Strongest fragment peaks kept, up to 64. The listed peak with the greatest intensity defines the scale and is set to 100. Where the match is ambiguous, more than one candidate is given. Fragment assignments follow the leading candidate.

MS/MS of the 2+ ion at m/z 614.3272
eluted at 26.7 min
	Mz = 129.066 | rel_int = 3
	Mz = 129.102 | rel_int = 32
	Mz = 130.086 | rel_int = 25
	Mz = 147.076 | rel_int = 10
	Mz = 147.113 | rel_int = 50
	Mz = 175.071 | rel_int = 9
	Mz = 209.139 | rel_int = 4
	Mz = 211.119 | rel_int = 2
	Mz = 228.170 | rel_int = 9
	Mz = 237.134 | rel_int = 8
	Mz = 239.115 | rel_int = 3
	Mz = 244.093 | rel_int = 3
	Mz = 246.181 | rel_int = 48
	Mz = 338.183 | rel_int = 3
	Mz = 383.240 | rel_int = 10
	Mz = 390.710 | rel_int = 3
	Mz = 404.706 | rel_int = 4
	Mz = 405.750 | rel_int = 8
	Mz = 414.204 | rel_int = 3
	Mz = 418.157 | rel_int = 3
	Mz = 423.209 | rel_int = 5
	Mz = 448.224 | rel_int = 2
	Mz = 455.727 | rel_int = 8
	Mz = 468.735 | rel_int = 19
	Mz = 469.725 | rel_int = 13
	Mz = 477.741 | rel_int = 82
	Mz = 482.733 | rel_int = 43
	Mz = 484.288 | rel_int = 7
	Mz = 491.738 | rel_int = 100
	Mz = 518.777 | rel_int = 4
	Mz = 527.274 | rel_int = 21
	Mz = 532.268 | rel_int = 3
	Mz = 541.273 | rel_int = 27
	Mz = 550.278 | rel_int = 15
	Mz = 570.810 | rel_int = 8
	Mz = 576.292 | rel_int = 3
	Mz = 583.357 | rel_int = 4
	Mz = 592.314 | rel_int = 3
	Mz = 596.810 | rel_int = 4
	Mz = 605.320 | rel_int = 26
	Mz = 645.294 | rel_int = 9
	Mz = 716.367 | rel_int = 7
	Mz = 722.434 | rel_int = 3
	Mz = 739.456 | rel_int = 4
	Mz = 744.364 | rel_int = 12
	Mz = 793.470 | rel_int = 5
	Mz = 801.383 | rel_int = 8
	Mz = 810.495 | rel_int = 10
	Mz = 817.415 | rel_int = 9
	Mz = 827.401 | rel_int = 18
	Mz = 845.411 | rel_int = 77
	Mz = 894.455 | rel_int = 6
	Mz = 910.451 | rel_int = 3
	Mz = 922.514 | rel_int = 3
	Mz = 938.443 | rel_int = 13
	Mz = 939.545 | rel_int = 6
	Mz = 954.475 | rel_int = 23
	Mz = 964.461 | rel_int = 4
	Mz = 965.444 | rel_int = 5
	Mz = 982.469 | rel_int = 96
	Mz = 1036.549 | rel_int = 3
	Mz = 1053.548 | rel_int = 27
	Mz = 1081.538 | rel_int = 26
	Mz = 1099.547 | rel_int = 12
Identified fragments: y1-H2O (129.10), y1-NH3 (130.09), a2 (147.08), y1 (147.11), b2 (175.07), int. HV-CO (209.14), int. TH-CO (211.12), y2-H2O (228.17), int. HV (237.13), int. TH (239.12), int. NE (244.09), y2 (246.18), int. VTH (338.18), y3 (383.24), y7 2+ (405.75), b8-H2O 2+ (414.20), b4 (418.16), b8 2+ (423.21), b9-H2O 2+ (482.73), y4 (484.29), b9 2+ (491.74), y9-NH3 2+ (518.78), b10-H2O 2+ (532.27), b10 2+ (541.27), y10 2+ (570.81), y5 (583.36), parent-H2O 2+ (605.32), b6 (645.29), a7 (716.37), y6-NH3 (722.43), y6 (739.46), b7 (744.36), y7-NH3 (793.47), y7 (810.50), a8 (817.42), b8-H2O (827.40), b8 (845.41), y8-NH3 (922.51), y8 (939.55), a9 (954.48), b9-H2O (964.46), b9-NH3 (965.44), b9 (982.47), y9-NH3 (1036.55), a10 (1053.55), b10 (1081.54)
Plausible peptides: {"SSNEARVTHVK": 0.99}
Elemental formula: C50H86N18O18 | Monoisotopic mass: 1226.6367 Da | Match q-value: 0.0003 | Peptide ends: one end was not made by the enzyme | Order not shown by the fragments: none

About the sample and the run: Sampled organism(s): Trichoplusia ni. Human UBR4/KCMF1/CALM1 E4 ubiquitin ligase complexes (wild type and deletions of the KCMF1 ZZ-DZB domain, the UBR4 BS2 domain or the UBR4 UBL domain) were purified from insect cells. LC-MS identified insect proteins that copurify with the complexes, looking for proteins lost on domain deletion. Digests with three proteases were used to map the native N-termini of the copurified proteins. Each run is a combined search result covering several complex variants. Sample details: strain: High Five cells; material: purified recombinant human UBR4/KCMF1/CALM1 complex with copurified insect proteins; extract: HisTrap affinity and size-exclusion purification. Cleavage enzyme: trypsin. The instrument was Orbitrap Exploris 480, and the fragmentation method was HCD.